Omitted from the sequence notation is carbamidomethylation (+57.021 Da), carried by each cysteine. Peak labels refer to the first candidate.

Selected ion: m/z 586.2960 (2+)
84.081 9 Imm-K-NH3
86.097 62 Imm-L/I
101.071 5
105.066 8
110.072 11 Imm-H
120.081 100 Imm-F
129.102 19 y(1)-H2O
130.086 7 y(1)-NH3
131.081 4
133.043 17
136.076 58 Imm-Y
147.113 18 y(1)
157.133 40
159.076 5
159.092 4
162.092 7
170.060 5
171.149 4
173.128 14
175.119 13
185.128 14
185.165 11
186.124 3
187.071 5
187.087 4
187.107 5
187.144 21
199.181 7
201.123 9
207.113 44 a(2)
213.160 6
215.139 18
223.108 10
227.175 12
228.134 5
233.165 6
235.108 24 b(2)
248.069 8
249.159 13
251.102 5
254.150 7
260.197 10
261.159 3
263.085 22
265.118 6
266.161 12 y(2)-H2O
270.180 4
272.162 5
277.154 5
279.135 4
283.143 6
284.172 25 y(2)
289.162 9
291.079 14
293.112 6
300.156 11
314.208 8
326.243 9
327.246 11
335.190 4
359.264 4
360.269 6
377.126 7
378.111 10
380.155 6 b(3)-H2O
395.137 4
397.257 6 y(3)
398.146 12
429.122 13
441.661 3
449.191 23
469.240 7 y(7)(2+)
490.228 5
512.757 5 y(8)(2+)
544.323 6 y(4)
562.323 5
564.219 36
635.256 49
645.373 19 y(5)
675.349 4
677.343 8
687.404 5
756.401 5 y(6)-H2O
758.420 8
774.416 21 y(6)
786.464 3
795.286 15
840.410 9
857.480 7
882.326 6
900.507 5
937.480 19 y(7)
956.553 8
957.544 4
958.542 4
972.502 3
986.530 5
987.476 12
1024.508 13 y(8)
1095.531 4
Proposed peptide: FSYETFIHK
Posterior probability: 90%
Modified residues: none | Elemental formula: C57H78N12O15 | Error: +5.5 ppm | Matched intensity: 41% | Backbone bonds with an ion: 8 of 8 | Species: Psylliodes chrysocephalus | Observed mass: 1170.577 Da

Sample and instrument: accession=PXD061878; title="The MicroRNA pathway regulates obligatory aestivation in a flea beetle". Taxonomy: Psylliodes chrysocephalus. Conditions of this sample: material: whole body, adult females (pool of 4). Digestion enzyme: trypsin. Recorded with HCD fragmentation (instrument: Q Exactive).